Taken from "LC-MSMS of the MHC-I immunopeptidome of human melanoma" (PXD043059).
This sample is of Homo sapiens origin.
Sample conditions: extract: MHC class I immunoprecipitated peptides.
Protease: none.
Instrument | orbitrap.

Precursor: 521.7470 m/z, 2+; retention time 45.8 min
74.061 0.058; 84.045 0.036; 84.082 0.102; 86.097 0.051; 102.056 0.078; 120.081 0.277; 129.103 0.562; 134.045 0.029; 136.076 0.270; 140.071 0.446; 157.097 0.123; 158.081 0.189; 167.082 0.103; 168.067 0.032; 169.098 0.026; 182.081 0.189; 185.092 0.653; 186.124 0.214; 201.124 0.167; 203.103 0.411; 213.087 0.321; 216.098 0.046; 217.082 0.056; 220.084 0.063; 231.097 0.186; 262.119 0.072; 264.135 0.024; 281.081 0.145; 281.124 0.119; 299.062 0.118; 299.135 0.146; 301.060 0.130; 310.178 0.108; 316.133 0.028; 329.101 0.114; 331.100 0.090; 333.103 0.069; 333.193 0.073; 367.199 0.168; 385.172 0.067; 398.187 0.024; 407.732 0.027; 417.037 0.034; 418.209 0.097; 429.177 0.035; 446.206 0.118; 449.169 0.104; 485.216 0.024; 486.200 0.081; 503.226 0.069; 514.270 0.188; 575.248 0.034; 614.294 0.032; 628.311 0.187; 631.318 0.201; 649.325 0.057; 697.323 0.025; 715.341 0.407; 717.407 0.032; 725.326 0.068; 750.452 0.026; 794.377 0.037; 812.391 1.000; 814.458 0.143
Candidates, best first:
- ETPSNFGKY, 0.99
Mods: none | Calculated monoisotopic mass: 1041.4767 Da | Precursor mass error: +2.6 ppm | Bond coverage: 7 of 8 | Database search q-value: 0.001 | Organism: Homo sapiens
Annotation:
74.061 0.058 = imm T; 84.045 0.036 = imm E-H2O; 84.082 0.102 = imm K-NH3; 86.097 0.051 = none; 102.056 0.078 = a1; 120.081 0.277 = imm F; 129.103 0.562 = none; 134.045 0.029 = none; 136.076 0.270 = imm Y; 140.071 0.446 = none; 157.097 0.123 = int PS-CO; 158.081 0.189 = none; 167.082 0.103 = int PS-H2O; 168.067 0.032 = none; 169.098 0.026 = none; 182.081 0.189 = y1; 185.092 0.653 = int PS; 186.124 0.214 = int GK; 201.124 0.167 = none; 203.103 0.411 = a2; 213.087 0.321 = b2-H2O; 216.098 0.046 = none; 217.082 0.056 = none; 220.084 0.063 = none; 231.097 0.186 = b2; 262.119 0.072 = int NF; 264.135 0.024 = none; 281.081 0.145 = none; 281.124 0.119 = int PSN-H2O; 299.062 0.118 = none; 299.135 0.146 = int PSN; 301.060 0.130 = none; 310.178 0.108 = y2; 316.133 0.028 = none; 329.101 0.114 = none; 331.100 0.090 = none; 333.103 0.069 = none; 333.193 0.073 = int FGK; 367.199 0.168 = y3; 385.172 0.067 = none; 398.187 0.024 = y7-NH3++; 407.732 0.027 = none; 417.037 0.034 = none; 418.209 0.097 = none; 429.177 0.035 = none; 446.206 0.118 = int PSNF; 449.169 0.104 = none; 485.216 0.024 = none; 486.200 0.081 = none; 503.226 0.069 = int PSNFG; 514.270 0.188 = y4; 575.248 0.034 = none; 614.294 0.032 = none; 628.311 0.187 = y5; 631.318 0.201 = int PSNFGK; 649.325 0.057 = none; 697.323 0.025 = y6-H2O; 715.341 0.407 = y6; 717.407 0.032 = none; 725.326 0.068 = none; 750.452 0.026 = none; 794.377 0.037 = y7-H2O; 812.391 1.000 = y7; 814.458 0.143 = none